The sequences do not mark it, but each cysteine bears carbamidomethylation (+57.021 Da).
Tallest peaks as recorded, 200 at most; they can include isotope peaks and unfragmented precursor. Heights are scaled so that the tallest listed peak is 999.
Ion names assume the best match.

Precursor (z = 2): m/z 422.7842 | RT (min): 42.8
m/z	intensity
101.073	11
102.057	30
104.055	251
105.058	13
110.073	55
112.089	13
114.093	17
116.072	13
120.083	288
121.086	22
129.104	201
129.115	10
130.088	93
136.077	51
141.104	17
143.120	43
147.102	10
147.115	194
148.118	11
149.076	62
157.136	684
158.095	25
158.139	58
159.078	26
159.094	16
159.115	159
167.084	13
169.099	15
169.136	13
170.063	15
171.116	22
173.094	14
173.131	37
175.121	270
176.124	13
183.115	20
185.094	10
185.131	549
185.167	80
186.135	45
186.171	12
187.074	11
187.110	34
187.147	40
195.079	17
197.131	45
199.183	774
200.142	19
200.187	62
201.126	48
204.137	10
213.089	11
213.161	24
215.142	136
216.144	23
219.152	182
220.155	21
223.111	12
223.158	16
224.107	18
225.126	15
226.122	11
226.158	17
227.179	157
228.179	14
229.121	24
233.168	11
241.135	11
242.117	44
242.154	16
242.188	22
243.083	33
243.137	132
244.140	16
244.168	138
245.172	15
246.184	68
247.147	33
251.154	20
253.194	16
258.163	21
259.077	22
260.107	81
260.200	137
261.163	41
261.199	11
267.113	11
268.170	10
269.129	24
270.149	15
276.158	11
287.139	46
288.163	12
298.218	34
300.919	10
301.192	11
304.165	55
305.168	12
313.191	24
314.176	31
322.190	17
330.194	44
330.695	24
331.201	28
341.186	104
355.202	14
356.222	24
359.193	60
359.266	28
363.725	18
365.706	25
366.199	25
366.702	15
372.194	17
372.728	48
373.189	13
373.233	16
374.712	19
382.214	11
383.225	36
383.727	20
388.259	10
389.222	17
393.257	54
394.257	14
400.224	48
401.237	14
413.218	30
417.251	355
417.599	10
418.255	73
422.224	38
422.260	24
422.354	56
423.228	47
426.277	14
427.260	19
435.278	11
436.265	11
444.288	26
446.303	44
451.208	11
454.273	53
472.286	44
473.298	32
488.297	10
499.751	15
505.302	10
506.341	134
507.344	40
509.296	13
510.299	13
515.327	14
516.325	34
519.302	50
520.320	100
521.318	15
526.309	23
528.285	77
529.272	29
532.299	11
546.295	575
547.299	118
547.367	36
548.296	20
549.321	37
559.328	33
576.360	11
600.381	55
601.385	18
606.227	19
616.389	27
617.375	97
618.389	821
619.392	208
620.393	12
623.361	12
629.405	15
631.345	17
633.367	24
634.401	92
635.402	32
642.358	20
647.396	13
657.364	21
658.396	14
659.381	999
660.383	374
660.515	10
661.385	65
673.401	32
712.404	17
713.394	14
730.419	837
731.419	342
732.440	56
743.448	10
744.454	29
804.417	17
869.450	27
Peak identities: 147.115 is y1+ +K; 260.200 is y2+ +L; 359.266 is y3+ +V; 446.303 is y4+ +S; 618.389 is y6+ +AT; 227.179 is b2+ +LI; 298.218 is b3+ +A; 129.104 is y1-H2O+; 130.088 is y1-NH3+; 242.188 is y2-H2O+; 215.142 is y4-NH3++; 600.381 is y6-H2O+; 199.183 is a2+; 148.118 is y1+ 13C; 200.187 is a2+ 13C; 601.385 is y6-H2O+ 13C; 619.392 is y6+ 13C; 620.393 is y6+ 13C2
Peptide candidates:
1. LIATSVLK: 0.99
Mods: none; Chemical formula: C39H73N9O11; Mass error: +12.9 ppm; Explained intensity: 22%; Backbone bonds with an ion: 6 of 7; Protein: Acyltransferase family protein (RAK27_05825, A0AAW9K1D4); Protein positions: 616-623; Taxon: Carnobacterium maltaromaticum; Neutral mass: 843.554 Da; Order taken from the database: none

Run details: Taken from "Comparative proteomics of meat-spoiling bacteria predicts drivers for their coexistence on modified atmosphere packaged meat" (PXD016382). Sample details: material: bacterial cells; medium: meat simulation medium; time: exponential growth phase. The protease used was trypsin. Instrument: Q Exactive HF-X (fragmentation by HCD).